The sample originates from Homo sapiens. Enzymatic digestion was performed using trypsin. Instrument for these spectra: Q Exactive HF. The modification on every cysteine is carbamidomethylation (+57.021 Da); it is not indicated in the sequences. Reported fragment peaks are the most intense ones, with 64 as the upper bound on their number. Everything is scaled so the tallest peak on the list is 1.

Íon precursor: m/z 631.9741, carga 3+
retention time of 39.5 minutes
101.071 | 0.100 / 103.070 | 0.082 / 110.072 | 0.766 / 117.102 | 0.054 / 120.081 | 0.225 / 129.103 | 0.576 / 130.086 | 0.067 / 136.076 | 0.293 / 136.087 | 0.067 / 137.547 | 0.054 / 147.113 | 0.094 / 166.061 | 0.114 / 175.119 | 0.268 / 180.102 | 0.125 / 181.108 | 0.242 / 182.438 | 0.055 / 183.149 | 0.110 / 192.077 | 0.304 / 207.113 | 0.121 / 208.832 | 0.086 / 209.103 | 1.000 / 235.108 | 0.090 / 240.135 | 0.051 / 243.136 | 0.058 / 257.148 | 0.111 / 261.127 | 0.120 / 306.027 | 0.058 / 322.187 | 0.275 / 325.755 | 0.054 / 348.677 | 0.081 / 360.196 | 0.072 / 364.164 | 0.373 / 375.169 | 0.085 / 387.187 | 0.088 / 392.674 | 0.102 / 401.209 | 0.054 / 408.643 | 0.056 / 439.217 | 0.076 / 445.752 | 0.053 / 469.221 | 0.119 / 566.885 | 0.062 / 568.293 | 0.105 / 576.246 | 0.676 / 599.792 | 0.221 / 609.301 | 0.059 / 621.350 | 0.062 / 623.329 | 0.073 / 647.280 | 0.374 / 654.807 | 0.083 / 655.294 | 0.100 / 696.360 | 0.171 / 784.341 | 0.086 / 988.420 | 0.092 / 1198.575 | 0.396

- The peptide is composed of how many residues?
  17 residues.

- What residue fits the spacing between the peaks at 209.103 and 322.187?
  The interval measures 113.084 and matches leucine or isoleucine (L/I), residue mass 113.084.

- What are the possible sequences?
  AHLM[Oxidation]VQPLGFHAPDCGK [99%]

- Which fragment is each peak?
  - 147.113: y1
- 364.164: y3
- 576.246: y5
- 647.280: y6
- 784.341: y7
- 392.674: y7^2
- 988.420: y9
- 1198.575: y11
- 599.792: y11^2
- 209.103: b2
- 322.187: b3
- 469.221: b4
- 568.293: b5
- 696.360: b6
- 348.677: b6^2
- 129.103: y1-H2O
- 130.086: y1-NH3
- 654.807: y12-H2O^2
- 655.294: y12-NH3^2
- 181.108: a2
- 261.127: internal LM[Oxidation]
- 360.196: internal LM[Oxidation]V
- 375.169: internal M[Oxidation]VQ
- 623.329: internal PLGFHA
- 101.071: immonium Q
- 110.072: immonium H
- 120.081: immonium F

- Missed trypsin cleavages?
  Count: 0.